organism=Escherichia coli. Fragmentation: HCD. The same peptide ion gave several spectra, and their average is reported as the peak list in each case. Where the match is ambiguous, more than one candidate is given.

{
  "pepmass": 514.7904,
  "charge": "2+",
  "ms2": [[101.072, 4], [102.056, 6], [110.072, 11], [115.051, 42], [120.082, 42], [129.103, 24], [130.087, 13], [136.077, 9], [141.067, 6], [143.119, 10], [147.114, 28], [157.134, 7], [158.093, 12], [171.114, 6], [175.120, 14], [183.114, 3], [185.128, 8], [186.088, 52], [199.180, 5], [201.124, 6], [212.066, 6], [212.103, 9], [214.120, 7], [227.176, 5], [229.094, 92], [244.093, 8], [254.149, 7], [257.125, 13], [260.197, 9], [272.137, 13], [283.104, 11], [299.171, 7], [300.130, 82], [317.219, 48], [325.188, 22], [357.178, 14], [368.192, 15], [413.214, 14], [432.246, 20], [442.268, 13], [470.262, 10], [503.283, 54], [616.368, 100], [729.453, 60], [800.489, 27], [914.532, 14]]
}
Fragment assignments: [(147.11, "y1 +K"), (260.20, "y2 +L"), (317.22, "y3 +G"), (432.25, "y4 +D"), (503.28, "y5 +A"), (616.37, "y6 +L"), (729.45, "y7 +L"), (800.49, "y8 +A"), (914.53, "y9 +N"), (115.05, "b1 +[Carbamyl]-A"), (229.09, "b2 +N"), (300.13, "b3 +A"), (413.21, "b4 +L"), (129.10, "y1-18"), (130.09, "y1-17"), (212.07, "b2-17"), (283.10, "b3-17"), (272.14, "a3"), (143.12, "internal GL-28"), (157.13, "internal AL-28"), (158.09, "internal NA-28"), (171.11, "internal GL"), (185.13, "internal AL"), (186.09, "internal NA"), (199.18, "internal LL-28"), (227.18, "internal LL"), (244.09, "internal ADG"), (299.17, "internal NAL"), (357.18, "internal LADG")]
Interpretation: [Carbamyl]-ANALLADGLK
Match confidence: very strong, 99%
Mods: carbamylation on the N-terminus | Cleavages seen: 9 of 9 | Order not fixed by the main ion series: none